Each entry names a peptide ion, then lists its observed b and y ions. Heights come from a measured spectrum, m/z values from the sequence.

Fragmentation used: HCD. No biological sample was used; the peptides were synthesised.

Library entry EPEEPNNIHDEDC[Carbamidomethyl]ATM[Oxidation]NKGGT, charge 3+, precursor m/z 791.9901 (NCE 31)
120.066:5 y1
177.087:1 y2
227.103:8 b2
312.145:1 y6^2
356.145:10 b3
362.203:15 y4
362.668:5 y7^2
476.246:16 y5
478.202:3 y9^2
485.188:3 b4
588.252:2 b10^2
623.282:17 y6
724.329:24 y7
726.280:16 y13^2
782.822:5 y14^2
795.367:10 y8
839.843:12 y15^2
896.865:7 y16^2
945.391:100 y17^2
955.397:11 y9
1009.913:5 y18^2
1070.424:5 y10
1074.434:5 y19^2
1199.467:5 y11
1314.494:8 y12
1451.553:8 y13

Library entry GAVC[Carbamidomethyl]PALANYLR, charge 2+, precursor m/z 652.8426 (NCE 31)
129.066:3 b2
175.119:9 y1
228.134:29 b3
288.203:3 y2
388.165:8 b4
451.266:2 y3
459.264:26 y8^2
539.279:27 y9^2
565.309:7 y4
636.346:20 y5
669.339:2 b7
749.430:11 y6
820.468:10 y7
917.520:100 y8
1077.551:19 y9

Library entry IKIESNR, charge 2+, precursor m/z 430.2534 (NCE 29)
175.119:9 y1
242.186:13 b2
355.270:3 b3
373.711:36 y6^2
376.194:11 y3
484.313:1 b4
505.237:30 y4
618.321:100 y5
746.416:10 y6

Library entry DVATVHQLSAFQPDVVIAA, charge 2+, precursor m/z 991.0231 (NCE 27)
161.092:8 y2
215.103:4 b2
274.176:14 y3
286.140:3 b3
373.245:8 y4
387.187:2 b4
472.313:1 y5
486.256:2 b5
511.767:4 b10^2
585.301:14 b11^2
623.315:7 b6
649.330:44 b12^2
684.393:27 y7
697.857:7 b13^2
751.373:11 b7
755.370:22 b14^2
804.904:78 b15^2
854.439:49 b16^2
864.457:28 b8
910.981:10 b17^2
946.499:6 b18^2
951.489:15 b9
959.520:2 y9
1022.527:29 b10
1169.595:39 b11
1297.654:100 b12

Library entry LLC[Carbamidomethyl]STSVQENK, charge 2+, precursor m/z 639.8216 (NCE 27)
147.113:9 y1
227.175:42 b2
261.156:13 y2
387.206:24 b3
390.198:8 y3
518.257:19 y4
526.737:68 y9^2
583.280:15 y10^2
617.325:10 y5
704.357:20 y6
805.405:27 y7
892.437:61 y8
1052.468:100 y9
1165.552:7 y10

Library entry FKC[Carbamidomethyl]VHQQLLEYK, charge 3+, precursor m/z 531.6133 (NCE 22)
147.113:7 y1
276.171:16 b2
310.176:66 y2
336.668:7 b5^2
400.697:11 b6^2
436.201:4 b3
439.219:3 y3
461.256:10 y7^2
464.727:8 b7^2
521.269:15 b8^2
529.785:11 y8^2
535.270:3 b4
552.303:6 y4
577.811:10 b9^2
579.319:9 y9^2
642.332:100 b10^2
659.335:97 y10^2
665.387:5 y5
672.329:12 b5
723.382:19 y11^2
723.864:21 b11^2
793.445:6 y6
921.504:5 y7
1041.530:1 b8

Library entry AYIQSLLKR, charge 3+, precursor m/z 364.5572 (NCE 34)
175.119:39 y1
235.108:7 b2
265.195:3 y4^2
303.214:14 y2
308.711:2 y5^2
372.740:9 y6^2
416.298:22 y3
429.282:11 y7^2
529.382:14 y4
616.414:100 y5
744.473:55 y6
857.557:3 y7

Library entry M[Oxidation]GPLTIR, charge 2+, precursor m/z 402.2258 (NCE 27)
175.119:19 y1
205.064:32 b2
288.203:18 y2
300.197:75 y5^2
302.117:7 b3
328.708:5 y6^2
389.251:71 y3
415.201:2 b4
502.335:37 y4
516.249:1 b5
599.388:100 y5
656.409:63 y6

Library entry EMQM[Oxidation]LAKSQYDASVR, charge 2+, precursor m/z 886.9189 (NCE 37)
175.119:23 y1
261.090:5 b2
274.187:5 y2
361.219:8 y3
389.149:21 b3
432.257:68 y4
527.270:8 y9^2
536.184:9 b4
547.283:11 y5
562.788:6 y10^2
649.268:2 b5
692.848:3 y12^2
710.347:16 y6
756.877:1 y13^2
822.398:4 y14^2
838.405:19 y7
925.437:100 y8
1053.532:69 y9
1124.569:72 y10
1237.654:30 y11

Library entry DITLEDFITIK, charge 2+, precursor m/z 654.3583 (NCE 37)
147.113:43 y1
229.118:100 b2
260.197:27 y2
330.166:44 b3
361.245:92 y3
443.250:2 b4
474.329:27 y4
540.303:2 y9^2
621.397:35 y5
736.424:36 y6
865.467:77 y7
978.551:26 y8
1079.598:36 y9

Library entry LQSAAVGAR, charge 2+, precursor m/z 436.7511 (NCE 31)
175.119:5 y1
242.150:23 b2
303.178:10 y3
329.182:4 b3
402.246:7 y4
473.283:11 y5
544.320:14 y6
631.352:100 y7
759.411:6 y8

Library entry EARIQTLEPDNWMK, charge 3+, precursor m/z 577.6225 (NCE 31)
147.113:14 y1
278.153:2 y2
299.669:2 b5^2
350.193:8 b6^2
395.681:45 y6^2
464.233:6 y3
598.331:13 b5
693.302:13 y5
699.378:49 b6
790.355:100 y6
801.409:2 y13^2
812.462:24 b7
919.398:19 y7
941.505:21 b8